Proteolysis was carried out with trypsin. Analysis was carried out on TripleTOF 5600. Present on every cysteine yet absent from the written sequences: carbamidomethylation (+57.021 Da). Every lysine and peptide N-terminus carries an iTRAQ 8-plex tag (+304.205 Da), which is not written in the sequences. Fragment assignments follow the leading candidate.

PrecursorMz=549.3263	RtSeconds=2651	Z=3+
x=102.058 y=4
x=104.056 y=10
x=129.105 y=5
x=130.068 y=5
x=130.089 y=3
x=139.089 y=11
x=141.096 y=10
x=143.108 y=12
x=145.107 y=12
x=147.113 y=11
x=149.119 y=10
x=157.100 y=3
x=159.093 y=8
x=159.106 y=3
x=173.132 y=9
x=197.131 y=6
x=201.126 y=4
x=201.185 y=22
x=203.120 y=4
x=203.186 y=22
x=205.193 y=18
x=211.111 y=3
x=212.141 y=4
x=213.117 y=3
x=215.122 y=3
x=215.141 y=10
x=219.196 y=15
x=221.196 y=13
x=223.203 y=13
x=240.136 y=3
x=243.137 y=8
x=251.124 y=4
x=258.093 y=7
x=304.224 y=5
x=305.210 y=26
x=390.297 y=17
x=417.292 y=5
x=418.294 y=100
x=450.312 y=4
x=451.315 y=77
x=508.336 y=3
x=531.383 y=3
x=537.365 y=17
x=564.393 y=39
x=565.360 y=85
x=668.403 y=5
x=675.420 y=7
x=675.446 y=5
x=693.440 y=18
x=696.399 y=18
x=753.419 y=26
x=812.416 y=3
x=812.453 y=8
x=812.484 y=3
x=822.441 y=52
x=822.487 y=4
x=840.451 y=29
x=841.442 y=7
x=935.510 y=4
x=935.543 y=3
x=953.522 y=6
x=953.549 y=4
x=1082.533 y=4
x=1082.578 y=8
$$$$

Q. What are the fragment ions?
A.
y1 +K	451.315
y2 +L	564.393
y3 +E	693.440
b1 +I	418.294
b2 +F	565.360
b3 +M	696.399
b4 +G	753.419
b5 +S	840.451
b7 +LE	1082.578
y3-H2O	675.420
b5-H2O	822.441
a1	390.297
a2	537.365
a3	668.403
a5	812.453
tag ion	305.210

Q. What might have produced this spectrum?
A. IFMGSLELK
Probability: 99%

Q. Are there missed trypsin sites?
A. Missed sites: 0.